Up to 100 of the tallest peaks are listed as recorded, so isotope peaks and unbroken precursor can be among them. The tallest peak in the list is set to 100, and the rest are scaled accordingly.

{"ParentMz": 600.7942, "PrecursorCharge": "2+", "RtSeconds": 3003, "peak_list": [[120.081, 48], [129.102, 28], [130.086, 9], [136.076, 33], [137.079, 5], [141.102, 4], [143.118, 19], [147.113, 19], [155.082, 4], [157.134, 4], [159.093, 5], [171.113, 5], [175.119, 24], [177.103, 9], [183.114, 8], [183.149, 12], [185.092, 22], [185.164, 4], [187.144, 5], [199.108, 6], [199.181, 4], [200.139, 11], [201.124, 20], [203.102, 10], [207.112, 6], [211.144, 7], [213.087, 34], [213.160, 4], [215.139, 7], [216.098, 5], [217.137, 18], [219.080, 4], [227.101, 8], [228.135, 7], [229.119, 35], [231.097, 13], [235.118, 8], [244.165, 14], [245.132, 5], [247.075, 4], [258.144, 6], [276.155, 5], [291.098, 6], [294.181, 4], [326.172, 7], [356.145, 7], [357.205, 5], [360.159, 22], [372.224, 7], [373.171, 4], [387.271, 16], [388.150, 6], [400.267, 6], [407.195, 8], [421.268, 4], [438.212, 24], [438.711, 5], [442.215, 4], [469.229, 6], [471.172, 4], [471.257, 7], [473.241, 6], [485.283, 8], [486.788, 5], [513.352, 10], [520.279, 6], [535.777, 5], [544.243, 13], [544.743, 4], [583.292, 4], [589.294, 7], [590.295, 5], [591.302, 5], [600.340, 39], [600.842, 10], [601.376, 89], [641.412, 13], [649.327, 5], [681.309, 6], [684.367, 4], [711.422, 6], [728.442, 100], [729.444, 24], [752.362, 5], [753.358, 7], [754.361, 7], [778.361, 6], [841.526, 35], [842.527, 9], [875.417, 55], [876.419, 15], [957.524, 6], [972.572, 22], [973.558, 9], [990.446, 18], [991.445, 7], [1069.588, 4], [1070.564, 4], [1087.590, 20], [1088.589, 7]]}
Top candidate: LPDPEEIMEK
Match confidence: almost certain
Mods: none; Elemental formula: C52H85N11O19S; Monoisotopic mass: 1199.5744 Da; Mass error: -0.5 ppm; Matched intensity: 19%; Bonds covered: 8 of 9; Precursor neutral mass: 1199.574 Da
Peak labels: 875.417 is y7+, 129.102 is y1-H2O+, 438.212 is y7++, 147.113 is y1+, 990.446 is y8+, 876.419 is y7+ M+1, 183.149 is a2+, 130.086 is y1-NH3+, 407.195 is y3+, 326.172 is b3+, 991.445 is y8+ M+1, 211.144 is b2+, 258.144 is y2-H2O+, 681.309 is b6+, 520.279 is y4+, 778.361 is y6+, 438.711 is y7++ M+1, 276.155 is y2+, 649.327 is y5+

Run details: Recorded for this sample: organism: Metallosphaera javensis; material: whole cells; treatment: none (host monoculture). For digestion, trypsin was used. Measured on Orbitrap Exploris 480 (HCD).